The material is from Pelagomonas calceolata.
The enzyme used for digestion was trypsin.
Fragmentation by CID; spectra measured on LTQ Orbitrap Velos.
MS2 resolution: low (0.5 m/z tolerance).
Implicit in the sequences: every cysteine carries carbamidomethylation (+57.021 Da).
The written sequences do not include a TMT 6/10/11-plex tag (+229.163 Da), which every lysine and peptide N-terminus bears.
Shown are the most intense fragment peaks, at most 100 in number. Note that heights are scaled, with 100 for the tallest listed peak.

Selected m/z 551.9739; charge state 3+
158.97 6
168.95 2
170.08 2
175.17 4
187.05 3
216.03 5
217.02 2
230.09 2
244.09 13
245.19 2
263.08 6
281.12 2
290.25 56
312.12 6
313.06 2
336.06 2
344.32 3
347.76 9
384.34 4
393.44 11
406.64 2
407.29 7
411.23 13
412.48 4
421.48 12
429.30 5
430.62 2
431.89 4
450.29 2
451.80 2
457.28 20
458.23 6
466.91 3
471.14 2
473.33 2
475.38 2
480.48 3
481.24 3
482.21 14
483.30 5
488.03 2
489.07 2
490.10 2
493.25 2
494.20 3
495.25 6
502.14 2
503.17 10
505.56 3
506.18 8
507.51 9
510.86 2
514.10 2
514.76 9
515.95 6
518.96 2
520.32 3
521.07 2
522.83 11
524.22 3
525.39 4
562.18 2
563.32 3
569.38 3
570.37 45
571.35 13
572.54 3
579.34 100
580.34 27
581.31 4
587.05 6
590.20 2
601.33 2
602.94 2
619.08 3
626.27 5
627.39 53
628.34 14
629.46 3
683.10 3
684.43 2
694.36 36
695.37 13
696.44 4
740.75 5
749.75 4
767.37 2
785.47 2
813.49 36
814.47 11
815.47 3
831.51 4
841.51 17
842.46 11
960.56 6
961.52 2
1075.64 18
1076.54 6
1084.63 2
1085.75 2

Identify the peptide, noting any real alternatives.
{"NLIGWFDPAVHR": 0.99}

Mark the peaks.
y5 = 579.34 | y5++ = 290.25 | b4 = 627.39 | b3 = 570.37 | y6 = 694.36 | b5 = 813.49 | y5 isotope = 580.34 | b2 = 457.28 | b7 = 1075.64 | y7 = 841.51 | b4 isotope = 628.34 | y4 = 482.21 | y6 isotope = 695.37 | y3 = 411.23 | b3 isotope = 571.35 | y7++ = 421.48 | b5 isotope = 814.47 | y7 isotope = 842.46 | y6++ = 347.76 | b7 isotope = 1076.54 | b2 isotope = 458.23 | y2 = 312.12 | b6 = 960.56 | a2 = 429.30 | y4 isotope = 483.30 | y1 = 175.17 | b1 = 344.32 | b6 isotope = 961.52 | y9 = 1084.63

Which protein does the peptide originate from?
WD repeat-containing protein 60 (PCAL00307_LOCUS5627, A0A7S3ZPY4), residues 95 to 106; it is shared, with other genes numbering 4.

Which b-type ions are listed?
b1, b2, b3, b4, b5, b6 and b7.

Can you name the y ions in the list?
y1, y2, y3, y4, y5, y6, y7 and y9.